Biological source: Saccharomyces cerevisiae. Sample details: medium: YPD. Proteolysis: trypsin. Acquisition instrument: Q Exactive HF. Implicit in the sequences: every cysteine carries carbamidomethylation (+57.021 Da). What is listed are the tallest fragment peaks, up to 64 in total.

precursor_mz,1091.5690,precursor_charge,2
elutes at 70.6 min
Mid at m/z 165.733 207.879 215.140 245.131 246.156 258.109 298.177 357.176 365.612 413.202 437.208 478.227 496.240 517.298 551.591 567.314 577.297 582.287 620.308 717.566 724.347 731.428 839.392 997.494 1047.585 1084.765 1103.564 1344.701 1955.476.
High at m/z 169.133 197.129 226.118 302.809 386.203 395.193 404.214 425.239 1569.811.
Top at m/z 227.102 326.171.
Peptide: VPEVSTPQLQDEQTLIQEK
Confidence: high, 99%
PTMs: none
Molecular formula: C94H156N24O35
Theoretical neutral mass: 2181.1165 Da
Matched intensity: 73%
Cleavages seen: 9 of 18
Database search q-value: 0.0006
Precursor neutral mass: 2181.123 Da
Order not shown by the fragments: V1-P2, S5-T6, P7-Q8, L9-Q10, D11-Q13, T14-L15, Q17-K19
Fragment ions:
169.133: a2
197.129: b2
215.140: internal TL
226.118: internal PQ
227.102: internal PE
258.109: internal EQ
298.177: a3
326.171: b3
357.176: internal LQD
386.203: y3-H2O
404.214: y3
413.202: internal PEVS
425.239: b4
517.298: y4
582.287: internal PQLQD
731.428: y6
1103.564: y9
1344.701: y11
1569.811: y13